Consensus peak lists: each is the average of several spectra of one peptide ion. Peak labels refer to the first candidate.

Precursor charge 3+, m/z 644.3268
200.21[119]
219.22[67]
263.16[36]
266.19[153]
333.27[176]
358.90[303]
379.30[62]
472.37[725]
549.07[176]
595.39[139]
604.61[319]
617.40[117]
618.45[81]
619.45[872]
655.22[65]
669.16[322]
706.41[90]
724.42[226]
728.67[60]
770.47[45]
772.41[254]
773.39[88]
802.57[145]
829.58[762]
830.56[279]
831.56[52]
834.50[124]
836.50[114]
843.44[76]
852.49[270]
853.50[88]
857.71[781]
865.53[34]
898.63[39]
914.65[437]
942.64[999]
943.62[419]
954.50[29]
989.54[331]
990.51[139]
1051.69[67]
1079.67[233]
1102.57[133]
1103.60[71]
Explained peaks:
- y3, 333.27
- y5, 595.39
- y6, 724.42
- y7, 852.49
- y8, 989.54
- y9, 1102.57
- b4, 472.37
- b5, 619.45
- b6^2, 358.90
- b7, 829.58
- b8, 942.64
- b9, 1079.67
- b10^2, 604.61
- b11^2, 669.16
- b14^2, 857.71
- y2-H2O, 200.21
- y6-H2O, 706.41
- y7-H2O, 834.50
- a9, 1051.69
- b7 13C, 830.56
- y7 13C, 853.50
- b8 13C, 943.62
- y8 13C, 990.51
- y9 13C, 1103.60
Top hit: TRVDFPILHQEFDDAK
Posterior probability: 99%
Other possibilities: nothing close
Calculated monoisotopic mass: 1929.9585 Da | Intensity explained: 79% | Stretches of unproven order: T1-D4, F12-D13, A15-K16

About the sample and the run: Sample: Zea mays. The method of fragmentation was HCD. The fragment scans are low resolution (about ±0.5 m/z).